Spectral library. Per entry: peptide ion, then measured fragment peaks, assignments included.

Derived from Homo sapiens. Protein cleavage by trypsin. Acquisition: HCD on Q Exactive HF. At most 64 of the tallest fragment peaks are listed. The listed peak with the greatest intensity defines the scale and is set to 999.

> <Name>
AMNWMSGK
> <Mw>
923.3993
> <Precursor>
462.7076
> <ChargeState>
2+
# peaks
	m_z:70.065 | rel_int:176
	m_z:72.081 | rel_int:959
	m_z:72.084 | rel_int:28
	m_z:74.060 | rel_int:51
	m_z:82.065 | rel_int:38
	m_z:84.044 | rel_int:65
	m_z:84.081 | rel_int:226 | label:K-NH3 immonium
	m_z:86.097 | rel_int:574
	m_z:87.055 | rel_int:84 | label:N immonium
	m_z:89.060 | rel_int:31
	m_z:91.058 | rel_int:35
	m_z:100.112 | rel_int:34
	m_z:101.071 | rel_int:35
	m_z:102.055 | rel_int:47
	m_z:104.053 | rel_int:366 | label:M immonium
	m_z:110.071 | rel_int:55
	m_z:120.080 | rel_int:247
	m_z:127.086 | rel_int:842
	m_z:129.102 | rel_int:344 | label:y1-H2O
	m_z:130.064 | rel_int:48
	m_z:130.086 | rel_int:104 | label:y1-NH3
	m_z:136.075 | rel_int:315
	m_z:143.117 | rel_int:999
	m_z:147.112 | rel_int:230 | label:y1
	m_z:155.081 | rel_int:28
	m_z:155.117 | rel_int:27
	m_z:159.091 | rel_int:45 | label:W immonium
	m_z:171.112 | rel_int:245
	m_z:173.128 | rel_int:33
	m_z:175.089 | rel_int:529 | label:a2
	m_z:175.117 | rel_int:91
	m_z:185.164 | rel_int:194
	m_z:187.143 | rel_int:28
	m_z:201.122 | rel_int:61
	m_z:203.084 | rel_int:118 | label:b2
	m_z:204.134 | rel_int:95 | label:y2
	m_z:213.159 | rel_int:63
	m_z:230.148 | rel_int:36
	m_z:233.094 | rel_int:72
	m_z:246.089 | rel_int:32
	m_z:248.159 | rel_int:182
	m_z:249.159 | rel_int:64
	m_z:260.196 | rel_int:43
	m_z:261.089 | rel_int:209
	m_z:273.132 | rel_int:85
	m_z:291.165 | rel_int:254 | label:y3
	m_z:301.128 | rel_int:118
	m_z:317.126 | rel_int:32 | label:b3
	m_z:325.809 | rel_int:42
	m_z:344.638 | rel_int:28
	m_z:359.026 | rel_int:192
	m_z:361.183 | rel_int:28
	m_z:374.172 | rel_int:141
	m_z:379.199 | rel_int:126
	m_z:397.793 | rel_int:138
	m_z:415.802 | rel_int:77
	m_z:422.203 | rel_int:144 | label:y4
	m_z:429.085 | rel_int:41
	m_z:432.167 | rel_int:48 | label:internal MNW
	m_z:492.284 | rel_int:82
	m_z:608.283 | rel_int:64 | label:y5
	m_z:621.322 | rel_int:64
	m_z:722.322 | rel_int:66 | label:y6
	m_z:752.363 | rel_int:55
END
Probability: 99%

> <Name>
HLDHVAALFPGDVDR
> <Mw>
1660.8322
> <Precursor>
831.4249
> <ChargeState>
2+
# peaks
	m_z:120.080 | rel_int:154 | label:F immonium
	m_z:126.054 | rel_int:257
	m_z:129.101 | rel_int:189
	m_z:130.085 | rel_int:45
	m_z:136.075 | rel_int:136
	m_z:138.054 | rel_int:320
	m_z:138.063 | rel_int:40
	m_z:144.064 | rel_int:38
	m_z:147.112 | rel_int:52
	m_z:168.065 | rel_int:129
	m_z:175.118 | rel_int:381 | label:y1
	m_z:178.133 | rel_int:36
	m_z:185.163 | rel_int:39
	m_z:186.075 | rel_int:72
	m_z:199.180 | rel_int:40
	m_z:204.085 | rel_int:453
	m_z:216.097 | rel_int:36
	m_z:223.155 | rel_int:300 | label:a2
	m_z:225.097 | rel_int:33 | label:internal DH-CO
	m_z:237.134 | rel_int:40 | label:internal HV
	m_z:244.091 | rel_int:48
	m_z:244.164 | rel_int:40
	m_z:251.148 | rel_int:265 | label:b2
	m_z:253.092 | rel_int:171 | label:internal DH
	m_z:348.163 | rel_int:310 | label:b3-H2O
	m_z:352.160 | rel_int:81 | label:internal DHV
	m_z:354.177 | rel_int:51
	m_z:366.136 | rel_int:49
	m_z:366.176 | rel_int:301 | label:b3
	m_z:389.213 | rel_int:232 | label:y3
	m_z:394.168 | rel_int:55
	m_z:441.442 | rel_int:38
	m_z:475.239 | rel_int:56 | label:a4
	m_z:487.260 | rel_int:65
	m_z:503.234 | rel_int:85 | label:b4
	m_z:507.213 | rel_int:57
	m_z:574.308 | rel_int:184 | label:a5
	m_z:598.299 | rel_int:48
	m_z:602.302 | rel_int:267 | label:b5
	m_z:619.650 | rel_int:61
	m_z:641.297 | rel_int:53
	m_z:658.312 | rel_int:342 | label:y6
	m_z:673.341 | rel_int:138 | label:b6
	m_z:701.387 | rel_int:41
	m_z:744.371 | rel_int:65 | label:b7
	m_z:754.311 | rel_int:45
	m_z:805.384 | rel_int:223 | label:y7
	m_z:822.913 | rel_int:70 | label:prec-NH3++
	m_z:857.463 | rel_int:135 | label:b8
	m_z:918.465 | rel_int:232 | label:y8
	m_z:919.485 | rel_int:59
	m_z:946.462 | rel_int:57
	m_z:989.493 | rel_int:337 | label:y9
	m_z:1002.506 | rel_int:61
	m_z:1004.533 | rel_int:60 | label:b9
	m_z:1060.538 | rel_int:999 | label:y10
	m_z:1106.534 | rel_int:55
	m_z:1159.607 | rel_int:245 | label:y11
	m_z:1296.666 | rel_int:248 | label:y12
	m_z:1411.702 | rel_int:331 | label:y13
	m_z:1412.685 | rel_int:240
	m_z:1454.754 | rel_int:171
	m_z:1657.839 | rel_int:238
	m_z:1711.999 | rel_int:48
END
Probability: 99%

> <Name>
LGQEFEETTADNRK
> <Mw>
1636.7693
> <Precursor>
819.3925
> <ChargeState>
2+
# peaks
	m_z:113.715 | rel_int:86
	m_z:114.470 | rel_int:76
	m_z:126.054 | rel_int:272
	m_z:126.211 | rel_int:76
	m_z:129.102 | rel_int:196 | label:y1-H2O
	m_z:138.054 | rel_int:624
	m_z:144.065 | rel_int:98
	m_z:155.080 | rel_int:100
	m_z:168.065 | rel_int:133
	m_z:168.196 | rel_int:106
	m_z:186.074 | rel_int:201
	m_z:193.098 | rel_int:112
	m_z:204.085 | rel_int:338
	m_z:228.784 | rel_int:113
	m_z:246.945 | rel_int:130
	m_z:299.172 | rel_int:234 | label:b3
	m_z:315.129 | rel_int:210 | label:internal GQE
	m_z:338.202 | rel_int:133
	m_z:366.140 | rel_int:152
	m_z:417.256 | rel_int:763 | label:y3
	m_z:547.098 | rel_int:160
	m_z:597.374 | rel_int:143
	m_z:603.318 | rel_int:159 | label:y5
	m_z:619.754 | rel_int:326
	m_z:677.236 | rel_int:168
	m_z:762.853 | rel_int:203 | label:y13++
	m_z:805.413 | rel_int:999 | label:y7
	m_z:810.882 | rel_int:192 | label:prec-NH3++
	m_z:934.452 | rel_int:902 | label:y8
	m_z:1063.500 | rel_int:780 | label:y9
	m_z:1210.568 | rel_int:665 | label:y10
	m_z:1211.553 | rel_int:256
END
Probability: 99%

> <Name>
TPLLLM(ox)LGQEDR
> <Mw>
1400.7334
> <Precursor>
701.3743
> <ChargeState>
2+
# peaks
	m_z:101.071 | rel_int:158 | label:Q immonium
	m_z:102.055 | rel_int:120 | label:E immonium
	m_z:110.071 | rel_int:204
	m_z:120.081 | rel_int:356
	m_z:129.102 | rel_int:311
	m_z:130.065 | rel_int:92
	m_z:130.086 | rel_int:103
	m_z:136.075 | rel_int:489
	m_z:141.102 | rel_int:76
	m_z:143.117 | rel_int:76
	m_z:147.112 | rel_int:210
	m_z:155.081 | rel_int:78
	m_z:157.133 | rel_int:74
	m_z:159.091 | rel_int:182
	m_z:169.096 | rel_int:82
	m_z:169.133 | rel_int:94
	m_z:171.112 | rel_int:503 | label:a2
	m_z:175.118 | rel_int:558 | label:y1
	m_z:183.149 | rel_int:338 | label:internal PL-CO
	m_z:187.143 | rel_int:94
	m_z:197.127 | rel_int:111
	m_z:199.107 | rel_int:524 | label:b2
	m_z:199.179 | rel_int:156 | label:internal LL-CO
	m_z:211.143 | rel_int:433 | label:internal PL
	m_z:215.138 | rel_int:91
	m_z:226.153 | rel_int:73
	m_z:227.174 | rel_int:152 | label:internal LL
	m_z:242.149 | rel_int:117
	m_z:243.133 | rel_int:59
	m_z:244.165 | rel_int:251
	m_z:261.125 | rel_int:67 | label:internal LM(ox)
	m_z:268.165 | rel_int:79
	m_z:290.144 | rel_int:228 | label:y2
	m_z:294.180 | rel_int:245 | label:b3-H2O
	m_z:312.190 | rel_int:999 | label:b3
	m_z:324.226 | rel_int:335 | label:internal PLL
	m_z:397.280 | rel_int:196 | label:a4
	m_z:407.263 | rel_int:128 | label:b4-H2O
	m_z:419.186 | rel_int:66 | label:y3
	m_z:425.273 | rel_int:447 | label:b4
	m_z:437.311 | rel_int:73 | label:internal PLLL
	m_z:510.363 | rel_int:73 | label:a5
	m_z:520.346 | rel_int:101 | label:b5-H2O
	m_z:538.359 | rel_int:110 | label:b5
	m_z:547.245 | rel_int:89 | label:y4
	m_z:604.265 | rel_int:699 | label:y5
	m_z:650.846 | rel_int:189 | label:y11++
	m_z:651.350 | rel_int:199 | label:y11++ 13C
	m_z:667.378 | rel_int:82 | label:b6-H2O
	m_z:669.371 | rel_int:72 | label:prec-CH4SO++
	m_z:692.365 | rel_int:64 | label:prec-H2O++
	m_z:717.349 | rel_int:546 | label:y6
	m_z:793.407 | rel_int:58
	m_z:800.384 | rel_int:596 | label:y7-CH4SO
	m_z:864.383 | rel_int:523 | label:y7
	m_z:913.468 | rel_int:709 | label:y8-CH4SO
	m_z:977.469 | rel_int:526 | label:y8
	m_z:1003.552 | rel_int:97
	m_z:1026.553 | rel_int:455 | label:y9-CH4SO
	m_z:1029.577 | rel_int:97
	m_z:1090.549 | rel_int:340 | label:y9
	m_z:1139.638 | rel_int:174 | label:y10-CH4SO
	m_z:1203.637 | rel_int:135 | label:y10
	m_z:1204.615 | rel_int:88
END
Probability: 99%

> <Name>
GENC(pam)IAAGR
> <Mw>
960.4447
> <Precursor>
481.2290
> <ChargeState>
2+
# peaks
	m_z:70.065 | rel_int:462
	m_z:72.081 | rel_int:280
	m_z:74.060 | rel_int:99
	m_z:84.044 | rel_int:178 | label:E-H2O immonium
	m_z:84.081 | rel_int:366
	m_z:85.040 | rel_int:86
	m_z:86.096 | rel_int:612 | label:L/I immonium
	m_z:87.055 | rel_int:284 | label:N immonium
	m_z:88.039 | rel_int:119
	m_z:96.081 | rel_int:86
	m_z:99.055 | rel_int:128
	m_z:101.071 | rel_int:98
	m_z:102.055 | rel_int:145 | label:E immonium
	m_z:110.071 | rel_int:264
	m_z:116.070 | rel_int:76
	m_z:120.080 | rel_int:999
	m_z:129.102 | rel_int:375
	m_z:130.085 | rel_int:119
	m_z:136.075 | rel_int:99
	m_z:141.065 | rel_int:127
	m_z:141.102 | rel_int:84
	m_z:144.075 | rel_int:107
	m_z:147.112 | rel_int:200
	m_z:158.091 | rel_int:109 | label:y1-NH3
	m_z:159.076 | rel_int:174 | label:a2
	m_z:165.101 | rel_int:239
	m_z:173.128 | rel_int:358
	m_z:175.118 | rel_int:538 | label:y1
	m_z:183.112 | rel_int:69
	m_z:187.070 | rel_int:127 | label:b2
	m_z:193.965 | rel_int:91
	m_z:199.180 | rel_int:83
	m_z:201.122 | rel_int:115
	m_z:211.976 | rel_int:94
	m_z:213.098 | rel_int:204
	m_z:232.139 | rel_int:65 | label:y2
	m_z:238.080 | rel_int:63
	m_z:241.093 | rel_int:116
	m_z:244.163 | rel_int:65
	m_z:258.143 | rel_int:64
	m_z:276.133 | rel_int:66
	m_z:296.133 | rel_int:69
	m_z:297.119 | rel_int:91
	m_z:303.176 | rel_int:76 | label:y3
	m_z:306.157 | rel_int:90
	m_z:324.131 | rel_int:119
	m_z:336.800 | rel_int:64
	m_z:342.139 | rel_int:67
	m_z:369.186 | rel_int:165
	m_z:374.212 | rel_int:289 | label:y4
	m_z:396.185 | rel_int:62
	m_z:407.204 | rel_int:136
	m_z:428.190 | rel_int:86
	m_z:428.683 | rel_int:221
	m_z:449.688 | rel_int:133
	m_z:472.241 | rel_int:71
	m_z:473.726 | rel_int:166
	m_z:487.295 | rel_int:125 | label:y5
	m_z:504.219 | rel_int:118
	m_z:521.247 | rel_int:532
	m_z:564.275 | rel_int:87
	m_z:596.244 | rel_int:85
	m_z:620.315 | rel_int:285
	m_z:721.358 | rel_int:109
END
Probability: 99%